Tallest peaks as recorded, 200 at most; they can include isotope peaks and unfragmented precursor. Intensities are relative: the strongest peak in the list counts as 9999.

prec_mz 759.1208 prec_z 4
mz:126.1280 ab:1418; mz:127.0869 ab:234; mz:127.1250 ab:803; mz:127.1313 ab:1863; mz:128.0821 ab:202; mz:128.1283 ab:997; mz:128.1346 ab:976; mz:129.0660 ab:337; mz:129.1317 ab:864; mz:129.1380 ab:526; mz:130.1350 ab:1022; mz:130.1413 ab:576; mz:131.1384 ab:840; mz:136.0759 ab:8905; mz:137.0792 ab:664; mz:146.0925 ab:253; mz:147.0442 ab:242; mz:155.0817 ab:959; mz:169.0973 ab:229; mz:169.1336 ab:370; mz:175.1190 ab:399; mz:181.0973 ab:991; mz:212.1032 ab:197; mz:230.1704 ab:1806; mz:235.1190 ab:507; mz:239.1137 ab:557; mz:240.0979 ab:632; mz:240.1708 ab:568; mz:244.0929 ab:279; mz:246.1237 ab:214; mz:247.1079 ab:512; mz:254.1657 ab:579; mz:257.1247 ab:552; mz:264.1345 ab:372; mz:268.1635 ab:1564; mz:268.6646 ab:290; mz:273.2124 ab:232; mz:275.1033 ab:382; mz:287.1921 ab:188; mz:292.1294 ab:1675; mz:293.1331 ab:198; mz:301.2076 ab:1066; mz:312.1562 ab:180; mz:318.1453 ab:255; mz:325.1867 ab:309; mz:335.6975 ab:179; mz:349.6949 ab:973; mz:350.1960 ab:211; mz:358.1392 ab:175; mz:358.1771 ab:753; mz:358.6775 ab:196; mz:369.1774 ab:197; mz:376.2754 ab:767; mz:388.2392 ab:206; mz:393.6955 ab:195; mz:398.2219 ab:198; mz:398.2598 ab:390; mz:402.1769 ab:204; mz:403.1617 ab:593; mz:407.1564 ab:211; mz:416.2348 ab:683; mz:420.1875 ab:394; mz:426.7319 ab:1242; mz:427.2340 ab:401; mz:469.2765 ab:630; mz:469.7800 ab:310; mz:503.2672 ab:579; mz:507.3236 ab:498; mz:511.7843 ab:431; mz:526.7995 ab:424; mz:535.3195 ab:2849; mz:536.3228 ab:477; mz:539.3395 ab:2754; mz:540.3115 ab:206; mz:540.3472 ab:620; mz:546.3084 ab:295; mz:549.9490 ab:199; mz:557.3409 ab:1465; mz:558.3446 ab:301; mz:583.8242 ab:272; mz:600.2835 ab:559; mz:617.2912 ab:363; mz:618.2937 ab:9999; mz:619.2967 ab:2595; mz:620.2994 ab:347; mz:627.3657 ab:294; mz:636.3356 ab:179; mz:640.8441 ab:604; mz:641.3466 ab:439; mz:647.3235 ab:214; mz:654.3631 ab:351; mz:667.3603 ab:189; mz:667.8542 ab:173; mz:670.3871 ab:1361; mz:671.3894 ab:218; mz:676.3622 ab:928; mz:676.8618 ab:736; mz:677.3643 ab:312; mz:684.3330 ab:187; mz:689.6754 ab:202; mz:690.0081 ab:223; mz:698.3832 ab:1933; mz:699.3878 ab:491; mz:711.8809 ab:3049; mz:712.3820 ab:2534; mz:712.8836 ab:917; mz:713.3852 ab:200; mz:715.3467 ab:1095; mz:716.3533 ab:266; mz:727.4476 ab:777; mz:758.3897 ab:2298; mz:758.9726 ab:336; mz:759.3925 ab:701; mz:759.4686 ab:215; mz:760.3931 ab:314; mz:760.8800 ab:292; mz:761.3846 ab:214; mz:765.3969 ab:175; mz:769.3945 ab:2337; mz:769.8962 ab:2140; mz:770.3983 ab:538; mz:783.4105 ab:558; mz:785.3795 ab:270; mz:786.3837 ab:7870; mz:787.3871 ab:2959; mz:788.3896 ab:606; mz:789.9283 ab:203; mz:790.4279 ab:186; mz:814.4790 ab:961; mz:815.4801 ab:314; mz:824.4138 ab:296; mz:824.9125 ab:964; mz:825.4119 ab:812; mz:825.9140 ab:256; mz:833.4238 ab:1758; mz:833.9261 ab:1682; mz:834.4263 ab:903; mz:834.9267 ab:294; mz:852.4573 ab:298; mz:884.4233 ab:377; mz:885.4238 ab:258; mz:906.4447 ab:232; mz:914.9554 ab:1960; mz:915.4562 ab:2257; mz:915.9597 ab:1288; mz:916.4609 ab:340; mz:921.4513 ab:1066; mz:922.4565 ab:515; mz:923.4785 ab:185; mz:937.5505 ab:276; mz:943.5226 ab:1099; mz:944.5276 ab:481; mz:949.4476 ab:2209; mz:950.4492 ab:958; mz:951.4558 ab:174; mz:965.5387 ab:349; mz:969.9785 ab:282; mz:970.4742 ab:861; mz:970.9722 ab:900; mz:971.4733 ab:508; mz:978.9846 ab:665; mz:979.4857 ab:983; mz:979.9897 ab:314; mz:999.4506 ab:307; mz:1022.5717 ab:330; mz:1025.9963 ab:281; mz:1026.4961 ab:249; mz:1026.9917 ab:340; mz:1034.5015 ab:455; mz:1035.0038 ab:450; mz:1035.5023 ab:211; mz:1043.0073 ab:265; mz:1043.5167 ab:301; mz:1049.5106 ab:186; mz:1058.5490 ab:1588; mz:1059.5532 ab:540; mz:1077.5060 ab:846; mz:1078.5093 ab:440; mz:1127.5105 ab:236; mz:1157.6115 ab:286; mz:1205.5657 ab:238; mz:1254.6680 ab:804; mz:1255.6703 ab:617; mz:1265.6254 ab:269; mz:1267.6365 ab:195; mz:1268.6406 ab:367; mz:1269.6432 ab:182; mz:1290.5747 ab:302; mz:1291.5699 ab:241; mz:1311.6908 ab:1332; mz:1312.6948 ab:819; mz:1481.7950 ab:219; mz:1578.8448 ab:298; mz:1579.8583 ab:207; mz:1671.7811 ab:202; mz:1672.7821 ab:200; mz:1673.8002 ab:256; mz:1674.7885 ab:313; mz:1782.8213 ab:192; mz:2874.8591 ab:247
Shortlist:
1. (tmt)-GESDPAYQQYQDAANNLREDYK(tmt) (99%)
Precursor error: +0.8 ppm | Backbone bonds with an ion: 20 of 21 | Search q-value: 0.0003 | Protein match: Protein disulfide-isomerase A4 (PDIA4, P13667) | Location: 314-335 | Protein's organism: Homo sapiens | Precursor neutral mass: 3032.454 Da | Order not fixed by the main ion series: L17-R18
Fragment annotation:
- 126.1280: reporter ion
- 127.1250: reporter ion
- 127.1313: reporter ion
- 128.1283: reporter ion
- 128.1346: reporter ion
- 129.1317: reporter ion
- 129.1380: reporter ion
- 130.1350: reporter ion
- 130.1413: reporter ion
- 131.1384: reporter ion
- 136.0759: Imm-Y
- 137.0792: Imm-Y 13C
- 169.0973: internal PA
- 230.1704: tag ion
- 244.0929: internal QD
- 257.1247: internal QQ
- 264.1345: internal YQ-CO
- 287.1921: b1
- 292.1294: internal YQ
- 293.1331: internal YQ 13C
- 376.2754: y1
- 388.2392: a2
- 398.2219: b2-H2O
- 407.1564: internal YQD
- 416.2348: b2
- 420.1875: internal YQQ
- 503.2672: b3
- 526.7995: y6++
- 539.3395: y2
- 540.3472: y2 13C
- 583.8242: y7++
- 600.2835: b4-H2O
- 618.2937: b4
- 619.2967: b4 13C
- 620.2994: b4 13C2
- 640.8441: y8++
- 641.3466: y8++ 13C
- 654.3631: y3
- 667.3603: y9-H2O++
- 676.3622: y9++
- 676.8618: y9++ 13C
- 677.3643: y9++ 13C2
- 711.8809: y10++
- 712.3820: y10++ 13C
- 712.8836: y10++ 13C2
- 713.3852: y10++ 13C3
- 715.3467: b5
- 716.3533: b5 13C
- 758.3897: a6
- 759.3925: a6 13C
- 760.3931: a6 13C2
- 760.8800: y11-NH3++
- 761.3846: y11-NH3++ 13C
- 765.3969: y4-H2O
- 769.3945: y11++
- 769.8962: y11++ 13C
- 770.3983: y11++ 13C2
- 783.4105: y4
- 786.3837: b6
- 787.3871: b6 13C
- 788.3896: b6 13C2
- 824.4138: y12-H2O++
- 824.9125: y12-NH3++
- 825.4119: y12-NH3++ 13C
- 825.9140: y12-NH3++ 13C2
- 833.4238: y12++
- 833.9261: y12++ 13C
- 834.4263: y12++ 13C2
- 834.9267: y12++ 13C3
- 906.4447: y13-NH3++
- 914.9554: y13++
- 915.4562: y13++ 13C
- 915.9597: y13++ 13C2
- 916.4609: y13++ 13C3
- 921.4513: a7
- 922.4565: a7 13C
- 949.4476: b7
- 950.4492: b7 13C
- 951.4558: b7 13C2
- 969.9785: y14-H2O++
- 970.4742: y14-NH3++
- 970.9722: y14-NH3++ 13C
- 971.4733: y14-NH3++ 13C2
- 978.9846: y14++
- 979.4857: y14++ 13C
- 979.9897: y14++ 13C2
- 1034.5015: y15-NH3++
- 1035.0038: y15-NH3++ 13C
- 1035.5023: y15-NH3++ 13C2
- 1043.0073: y15++
- 1043.5167: y15++ 13C
- 1049.5106: a8
- 1077.5060: b8
- 1078.5093: b8 13C
- 1205.5657: b9

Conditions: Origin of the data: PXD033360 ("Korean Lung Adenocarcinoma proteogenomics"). Taxon: Homo sapiens. Recorded for this sample: material: lung tissue; clinical group: never-smoker lung adenocarcinoma without EGFR or ALK alteration; extract: tryptic peptides, high-pH reversed-phase fraction, global proteome; fraction: 10. Enzyme: trypsin. Spectra were recorded on Q Exactive using HCD fragmentation.